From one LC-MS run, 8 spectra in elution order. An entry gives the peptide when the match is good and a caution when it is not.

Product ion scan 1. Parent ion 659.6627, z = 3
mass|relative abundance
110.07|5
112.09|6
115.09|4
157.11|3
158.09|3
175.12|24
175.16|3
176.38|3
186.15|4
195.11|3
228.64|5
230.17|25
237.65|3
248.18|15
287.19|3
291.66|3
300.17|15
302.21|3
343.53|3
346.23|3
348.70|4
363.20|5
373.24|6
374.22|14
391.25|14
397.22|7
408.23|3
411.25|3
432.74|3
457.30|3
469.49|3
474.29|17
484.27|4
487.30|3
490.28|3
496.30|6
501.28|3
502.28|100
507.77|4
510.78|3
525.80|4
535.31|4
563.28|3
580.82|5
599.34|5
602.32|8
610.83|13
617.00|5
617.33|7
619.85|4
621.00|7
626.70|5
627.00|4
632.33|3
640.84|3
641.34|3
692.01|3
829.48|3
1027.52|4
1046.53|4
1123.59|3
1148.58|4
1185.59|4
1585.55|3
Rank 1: (+229.16)-GSQPPPAAESQSS(+79.97)LRR
P(correct): 35%
Alternative assignments: (+229.16)-GSQPPPAAESQS(+79.97)SLRR, probability 30%; (+229.16)-GSQPPPAAES(+79.97)QSSLRR, probability 25%
Protein match: Band 4.1-like protein 2 (EPB41L2, O43491)
Measured neutral mass: 1975.966 Da
Peak assignments for the leading candidate: 175.12 y1, 287.19 b1, 374.22 b2, 502.28 b3, 599.34 b4, 157.11 y1-H2O, 158.09 y1-NH3, 408.23 y7-H3PO4++, 640.84 y12-H3PO4++, 484.27 b3-H2O, 346.23 a2, 474.29 a3, 627.00 p-H3PO4+++, 195.11 int PP, 363.20 int PPPA, 563.28 int PPPAAE, 112.09 immonium R-NH3, 230.17 whole tag, 641.34 y12-H3PO4++ 13C

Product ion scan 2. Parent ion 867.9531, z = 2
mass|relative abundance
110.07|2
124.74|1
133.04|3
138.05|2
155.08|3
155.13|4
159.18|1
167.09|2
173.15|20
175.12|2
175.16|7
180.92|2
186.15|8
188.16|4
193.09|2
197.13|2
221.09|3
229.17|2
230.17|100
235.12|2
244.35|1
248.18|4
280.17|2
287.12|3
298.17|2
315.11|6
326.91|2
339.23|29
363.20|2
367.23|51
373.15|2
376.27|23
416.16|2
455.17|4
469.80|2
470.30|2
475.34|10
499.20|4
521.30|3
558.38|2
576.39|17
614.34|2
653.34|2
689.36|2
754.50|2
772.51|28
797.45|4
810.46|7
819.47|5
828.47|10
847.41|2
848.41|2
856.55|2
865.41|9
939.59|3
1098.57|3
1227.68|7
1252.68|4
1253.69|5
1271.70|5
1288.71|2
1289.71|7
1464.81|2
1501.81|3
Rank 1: (+229.16)-HPGC(+57.02)TT(+79.97)PVTVK(+229.16)
P(correct): 80%
Alternative assignments: (+229.16)-HPGC(+57.02)T(+79.97)TPVTVK(+229.16), probability 15%
Protein match: Kinesin-like protein KIF20B (KIF20B, Q96Q89)
Measured neutral mass: 1733.892 Da
Peak assignments for the leading candidate: 376.27 y1, 475.34 y2, 576.39 y3, 772.51 y5, 367.23 b1, 521.30 b3, 558.38 y3-H2O, 754.50 y5-H2O, 865.41 b6-H3PO4, 339.23 a1, 280.17 int PVT-H2O, 298.17 int PVT, 315.11 int PGC(+57.02), 416.16 int PGC(+57.02)T, 110.07 immonium H, 133.04 immonium C(cam), 230.17 whole tag

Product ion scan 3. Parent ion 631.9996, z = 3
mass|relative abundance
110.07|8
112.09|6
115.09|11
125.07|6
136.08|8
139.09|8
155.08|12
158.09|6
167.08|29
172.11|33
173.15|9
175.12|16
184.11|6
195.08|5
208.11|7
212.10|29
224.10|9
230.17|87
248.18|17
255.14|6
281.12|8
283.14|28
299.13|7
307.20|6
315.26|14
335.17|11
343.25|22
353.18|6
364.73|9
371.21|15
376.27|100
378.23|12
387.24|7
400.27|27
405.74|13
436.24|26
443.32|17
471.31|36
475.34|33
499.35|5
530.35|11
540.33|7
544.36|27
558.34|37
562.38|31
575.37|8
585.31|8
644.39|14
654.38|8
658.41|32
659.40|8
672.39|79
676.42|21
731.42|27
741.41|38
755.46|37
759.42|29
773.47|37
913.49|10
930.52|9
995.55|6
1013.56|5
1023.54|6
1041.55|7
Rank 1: (+229.16)-LGASNS(+79.97)PGQPNSVK(+229.16)
P(correct): 90%
Alternative assignments: (+229.16)-LGASNSPGQPNS(+79.97)VK(+229.16), probability 10%
Explained intensity: 68%
Protein match: RNA-binding protein 25 (RBM25, P49756)
Measured neutral mass: 1892.977 Da
Peak assignments for the leading candidate: 376.27 y1, 475.34 y2, 562.38 y3, 676.42 y4, 773.47 y5, 387.24 y5++, 343.25 b1, 400.27 b2, 471.31 b3, 558.34 b4, 672.39 b5, 544.36 y3-H2O, 658.41 y4-H2O, 659.40 y4-NH3, 755.46 y5-H2O, 378.23 y5-H2O++, 540.33 b4-H2O, 654.38 b5-H2O, 741.41 b6-H3PO4, 1023.54 b9-H3PO4, 315.26 a1, 443.32 a3, 530.35 a4, 644.39 a5, 155.08 int PG, 184.11 int PN-CO, 212.10 int PN, 281.12 int PNS-H2O, 283.14 int PGQ, 299.13 int PNS, 230.17 whole tag

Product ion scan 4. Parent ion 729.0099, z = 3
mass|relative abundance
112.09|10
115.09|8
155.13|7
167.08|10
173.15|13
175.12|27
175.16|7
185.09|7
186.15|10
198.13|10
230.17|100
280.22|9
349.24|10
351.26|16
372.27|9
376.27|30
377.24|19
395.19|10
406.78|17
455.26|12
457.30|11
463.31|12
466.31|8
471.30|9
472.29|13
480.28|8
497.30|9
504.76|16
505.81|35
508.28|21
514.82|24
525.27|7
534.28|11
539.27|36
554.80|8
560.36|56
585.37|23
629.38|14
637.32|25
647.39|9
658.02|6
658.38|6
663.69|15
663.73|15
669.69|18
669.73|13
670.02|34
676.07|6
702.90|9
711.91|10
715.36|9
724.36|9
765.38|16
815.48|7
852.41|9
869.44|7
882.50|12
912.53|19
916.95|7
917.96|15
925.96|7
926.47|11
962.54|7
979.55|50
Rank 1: (+229.16)-FMEQSRS(+79.97)PSVS(+79.97)PSK(+229.16)
P(correct): 65%
Alternative assignments: (+229.16)-FMEQSRS(+79.97)PS(+79.97)VSPSK(+229.16), probability 35%
Protein match: Syndetin (VPS50, Q96JG6)
Measured neutral mass: 2184.008 Da
Peak assignments for the leading candidate: 376.27 y1, 463.31 y2, 560.36 y3, 377.24 b1, 508.28 b2, 637.32 b3, 765.38 b4, 852.41 b5, 504.76 b6++, 629.38 y4-H3PO4, 815.48 y6-H3PO4, 912.53 y7-H3PO4, 539.27 b7-H3PO4++, 349.24 a1, 112.09 immonium R-NH3, 230.17 whole tag

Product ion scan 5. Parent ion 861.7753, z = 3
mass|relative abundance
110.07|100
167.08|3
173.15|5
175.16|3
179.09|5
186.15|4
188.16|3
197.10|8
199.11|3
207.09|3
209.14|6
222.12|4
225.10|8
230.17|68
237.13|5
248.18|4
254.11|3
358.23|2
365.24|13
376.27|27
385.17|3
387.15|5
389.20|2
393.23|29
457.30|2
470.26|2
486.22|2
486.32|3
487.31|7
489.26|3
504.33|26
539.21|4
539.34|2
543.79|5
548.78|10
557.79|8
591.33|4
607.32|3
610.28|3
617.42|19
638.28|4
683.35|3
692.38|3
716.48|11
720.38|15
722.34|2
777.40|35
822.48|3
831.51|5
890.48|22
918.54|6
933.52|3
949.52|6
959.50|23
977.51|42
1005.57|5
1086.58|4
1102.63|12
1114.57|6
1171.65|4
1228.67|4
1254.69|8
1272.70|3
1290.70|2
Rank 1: (+229.16)-YPTEGISHVTS(+79.97)PSSDVIQK(+229.16)
P(correct): 90%
Alternative assignments: (+229.16)-YPTEGISHVT(+79.97)SPSSDVIQK(+229.16), probability 10%
Explained intensity: 86%
Protein match: Centrosomal protein of 85 kDa (CEP85, Q6P2H3)
Measured neutral mass: 2582.304 Da
Peak assignments for the leading candidate: 376.27 y1, 504.33 y2, 617.42 y3, 716.48 y4, 831.51 y5, 918.54 y6, 1005.57 y7, 1102.63 y8, 393.23 b1, 591.33 b3, 720.38 b4, 777.40 b5, 890.48 b6, 977.51 b7, 1114.57 b8, 557.79 b8++, 607.32 b9++, 486.32 y2-H2O, 487.31 y2-NH3, 1171.65 y9-H3PO4, 1272.70 y10-H3PO4, 959.50 b7-H2O, 548.78 b8-H2O++, 365.24 a1, 949.52 a7, 1086.58 a8, 197.10 int SH-CO, 199.11 int PT, 207.09 int SH-H2O, 209.14 int HV-CO, 225.10 int SH, 237.13 int HV, 385.17 int PTEG, 387.15 int PSSD, 486.22 int PSSDV, 110.07 immonium H, 230.17 whole tag

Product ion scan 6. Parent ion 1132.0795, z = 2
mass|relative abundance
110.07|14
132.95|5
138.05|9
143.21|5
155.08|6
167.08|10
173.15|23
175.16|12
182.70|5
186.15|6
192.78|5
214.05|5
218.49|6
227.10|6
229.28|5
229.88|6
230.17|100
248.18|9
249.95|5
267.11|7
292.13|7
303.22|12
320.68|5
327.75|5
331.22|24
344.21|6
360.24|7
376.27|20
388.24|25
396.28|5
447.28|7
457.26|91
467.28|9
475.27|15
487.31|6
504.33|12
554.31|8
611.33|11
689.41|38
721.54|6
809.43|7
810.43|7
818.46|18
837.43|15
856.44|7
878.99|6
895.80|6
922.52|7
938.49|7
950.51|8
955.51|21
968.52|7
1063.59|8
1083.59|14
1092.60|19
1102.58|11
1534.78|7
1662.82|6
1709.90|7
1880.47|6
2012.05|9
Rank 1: (+229.16)-TGS(+79.97)PGPELLFHEGQQK(+229.16)
P(correct): 99%
Explained intensity: 62%
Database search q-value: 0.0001
Protein match: Zinc finger MYM-type protein 3 (ZMYM3, Q14202)
Measured neutral mass: 2262.144 Da
Peak assignments: 376.27 y1, 504.33 y2, 689.41 y4, 818.46 y5, 955.51 y6, 1102.58 y7, 331.22 b1, 388.24 b2, 487.31 y2-NH3, 938.49 y6-NH3, 457.26 b3-H3PO4, 554.31 b4-H3PO4, 611.33 b5-H3PO4, 837.43 b7-H3PO4, 950.51 b8-H3PO4, 1063.59 b9-H3PO4, 303.22 a1, 360.24 a2, 155.08 int PG, 227.10 int PE, 267.11 int HE, 110.07 immonium H, 230.17 whole tag

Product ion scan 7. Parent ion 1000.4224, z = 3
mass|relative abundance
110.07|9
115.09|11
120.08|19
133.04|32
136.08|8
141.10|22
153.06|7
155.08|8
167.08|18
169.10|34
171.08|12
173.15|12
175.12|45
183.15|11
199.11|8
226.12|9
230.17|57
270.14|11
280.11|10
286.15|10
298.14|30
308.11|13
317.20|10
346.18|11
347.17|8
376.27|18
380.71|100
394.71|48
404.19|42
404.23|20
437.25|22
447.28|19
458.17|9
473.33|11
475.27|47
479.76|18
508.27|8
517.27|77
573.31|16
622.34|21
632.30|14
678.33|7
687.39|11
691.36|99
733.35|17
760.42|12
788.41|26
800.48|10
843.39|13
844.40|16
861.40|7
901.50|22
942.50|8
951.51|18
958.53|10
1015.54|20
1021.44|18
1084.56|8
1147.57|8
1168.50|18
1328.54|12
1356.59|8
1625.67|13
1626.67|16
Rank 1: (+229.16)-SSAFS(+79.97)PLGGC(+57.02)TPAEC(+57.02)FC(+57.02)QTDIGGDR
P(correct): 99%
Explained intensity: 64%
Protein match: A-kinase anchor protein 11 (AKAP11, Q9UKA4)
Measured neutral mass: 2998.245 Da
Peak assignments: 175.12 y1, 347.17 y3, 404.19 y4, 517.27 y5, 632.30 y6, 733.35 y7, 861.40 y8, 1021.44 y9, 1168.50 y10, 1328.54 y11, 1625.67 y14, 317.20 b1, 404.23 b2, 475.27 b3, 622.34 b4, 843.39 y8-H2O, 691.36 b5-H3PO4, 788.41 b6-H3PO4, 901.50 b7-H3PO4, 1015.54 b9-H3PO4, 1356.59 b11-H2O, 447.28 a3, 141.10 int PA-CO, 169.10 int PA, 199.11 int TP, 270.14 int TPA, 280.11 int C(+57.02)F-CO, 298.14 int PAE, 308.11 int C(+57.02)F, 458.17 int PAEC(+57.02), 120.08 immonium F, 133.04 immonium C(cam), 230.17 whole tag, 1626.67 y14 13C

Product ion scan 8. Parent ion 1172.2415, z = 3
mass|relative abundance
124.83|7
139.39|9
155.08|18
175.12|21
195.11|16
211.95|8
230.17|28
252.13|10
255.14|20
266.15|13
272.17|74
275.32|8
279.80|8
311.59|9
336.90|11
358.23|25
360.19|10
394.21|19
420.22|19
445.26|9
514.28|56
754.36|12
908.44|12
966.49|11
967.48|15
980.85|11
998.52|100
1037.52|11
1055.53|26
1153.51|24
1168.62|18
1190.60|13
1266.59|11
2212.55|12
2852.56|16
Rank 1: (+229.16)-QSS(+79.97)PSTNAALPGPPAQLMDSSAVPGTALGTEPR
P(correct): 85%
Alternative assignments: another sequence or form, probability 15%
Explained intensity: 73%
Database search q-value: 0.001
Protein match: Helicase ARIP4 (RAD54L2, Q9Y4B4)
Measured neutral mass: 3513.703 Da
Peak assignments: 175.12 y1, 272.17 y2, 998.52 y10, 1168.62 y12, 358.23 b1, 445.26 b2, 1153.51 b9, 1266.59 b10, 255.14 y2-NH3, 514.28 b3-H3PO4, 1055.53 b9-H3PO4, 155.08 int PG, 195.11 int PP, 252.13 int PGP, 266.15 int PPA, 394.21 int PPAQ, 420.22 int PGPPA, 230.17 whole tag

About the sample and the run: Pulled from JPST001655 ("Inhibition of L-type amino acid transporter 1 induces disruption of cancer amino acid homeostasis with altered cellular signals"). Sample species: Homo sapiens. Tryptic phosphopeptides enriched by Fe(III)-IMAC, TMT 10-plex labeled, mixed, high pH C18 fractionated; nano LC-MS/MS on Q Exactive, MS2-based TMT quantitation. Proteins were proteolysed with trypsin. Instrument used: Q Exactive.